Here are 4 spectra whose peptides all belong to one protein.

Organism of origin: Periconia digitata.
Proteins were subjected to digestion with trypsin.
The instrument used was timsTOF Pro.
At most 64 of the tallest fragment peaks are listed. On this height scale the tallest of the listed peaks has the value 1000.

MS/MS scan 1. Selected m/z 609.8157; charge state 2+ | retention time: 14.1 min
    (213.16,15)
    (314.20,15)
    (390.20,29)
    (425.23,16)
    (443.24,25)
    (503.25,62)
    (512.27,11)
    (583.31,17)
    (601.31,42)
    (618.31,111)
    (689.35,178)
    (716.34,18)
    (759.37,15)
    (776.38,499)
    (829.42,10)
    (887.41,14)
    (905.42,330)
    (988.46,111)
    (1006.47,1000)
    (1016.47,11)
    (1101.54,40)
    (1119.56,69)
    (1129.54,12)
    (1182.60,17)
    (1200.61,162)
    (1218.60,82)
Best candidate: VITESADISQR
Est. probability: 0.99
Not ruled out: none
Marked peaks: 390.20 = y3 +SQR, 618.31 = y5 +DI, 689.35 = y6 +A, 776.38 = y7 +S, 905.42 = y8 +E, 1006.47 = y9 +T, 1119.56 = y10 +I, 213.16 = b2 +VI, 314.20 = b3 +T, 443.24 = b4 +E, 601.31 = b6 +SA, 716.34 = b7 +D, 829.42 = b8 +I, 759.37 = y7-NH3, 887.41 = y8-H2O, 988.46 = y9-H2O, 1101.54 = y10-H2O, 425.23 = b4-H2O, 512.27 = b5-H2O, 583.31 = b6-H2O

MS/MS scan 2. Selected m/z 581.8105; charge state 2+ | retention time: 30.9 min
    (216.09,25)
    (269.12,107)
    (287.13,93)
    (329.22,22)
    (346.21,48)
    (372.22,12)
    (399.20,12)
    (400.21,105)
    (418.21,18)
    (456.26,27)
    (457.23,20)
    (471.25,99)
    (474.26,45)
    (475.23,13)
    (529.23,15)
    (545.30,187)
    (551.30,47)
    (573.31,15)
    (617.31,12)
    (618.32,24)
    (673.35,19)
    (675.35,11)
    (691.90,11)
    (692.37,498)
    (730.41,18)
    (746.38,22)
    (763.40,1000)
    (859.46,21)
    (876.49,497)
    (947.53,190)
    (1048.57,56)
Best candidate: [Carbamyl]-ATAIAFAQAGAK
Est. probability: 0.85
Not ruled out: none
Marked peaks: 346.21 = y4, 474.26 = y5 +Q, 545.30 = y6 +A, 692.37 = y7 +F, 763.40 = y8 +A, 876.49 = y9 +I, 947.53 = y10 +A, 1048.57 = y11 +T, 216.09 = b2 +[Carbamyl]-AT, 287.13 = b3 +A, 400.21 = b4 +I, 471.25 = b5 +A, 618.32 = b6 +F, 457.23 = y5-NH3, 675.35 = y7-NH3, 746.38 = y8-NH3, 859.46 = y9-NH3, 269.12 = b3-H2O, 372.22 = a4

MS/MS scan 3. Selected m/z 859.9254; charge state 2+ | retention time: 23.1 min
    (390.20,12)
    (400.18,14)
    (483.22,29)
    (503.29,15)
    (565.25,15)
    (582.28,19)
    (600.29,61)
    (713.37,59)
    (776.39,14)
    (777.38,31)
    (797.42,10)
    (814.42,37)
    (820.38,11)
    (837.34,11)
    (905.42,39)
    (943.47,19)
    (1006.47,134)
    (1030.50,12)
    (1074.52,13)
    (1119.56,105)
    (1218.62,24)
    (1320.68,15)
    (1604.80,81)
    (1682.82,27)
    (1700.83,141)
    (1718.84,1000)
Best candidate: NPSTTVITESADISQR
Est. probability: 0.99
Not ruled out: none
Marked peaks: 390.20 = y3 +SQR, 503.29 = y4 +I, 776.39 = y7 +SAD, 905.42 = y8 +E, 1006.47 = y9 +T, 1119.56 = y10 +I, 1218.62 = y11 +V, 1604.80 = y15, 400.18 = b4, 600.29 = b6 +TV, 713.37 = b7 +I, 814.42 = b8 +T, 943.47 = b9 +E, 1030.50 = b10 +S, 483.22 = b5-H2O, 582.28 = b6-H2O, 1718.84 = parent

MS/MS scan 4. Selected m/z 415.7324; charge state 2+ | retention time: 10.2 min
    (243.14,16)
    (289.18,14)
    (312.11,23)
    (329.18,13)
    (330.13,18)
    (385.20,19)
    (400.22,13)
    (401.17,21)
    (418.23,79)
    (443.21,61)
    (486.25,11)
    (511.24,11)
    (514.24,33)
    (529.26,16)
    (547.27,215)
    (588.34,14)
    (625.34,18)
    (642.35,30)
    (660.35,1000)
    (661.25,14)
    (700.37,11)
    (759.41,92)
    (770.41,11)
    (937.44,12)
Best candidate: AVLEEAAK
Est. probability: 0.99
Not ruled out: none
Marked peaks: 289.18 = y3 +AAK, 418.23 = y4 +E, 547.27 = y5 +E, 660.35 = y6 +L, 759.41 = y7 +V, 400.22 = y4-H2O, 529.26 = y5-H2O, 330.13 = internal EEA, 401.17 = internal EEAA, 443.21 = internal LEEA

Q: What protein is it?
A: NAD(P)-binding protein (PDIGIT_LOCUS2719, A0A9W4XR56).

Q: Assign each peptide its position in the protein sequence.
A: ATAIAFAQAGAK (55-66), AVLEEAAK (76-83), NPSTTVITESADISQR (89-104), VITESADISQR (94-104).

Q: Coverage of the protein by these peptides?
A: Coverage 12% (36/295 residues).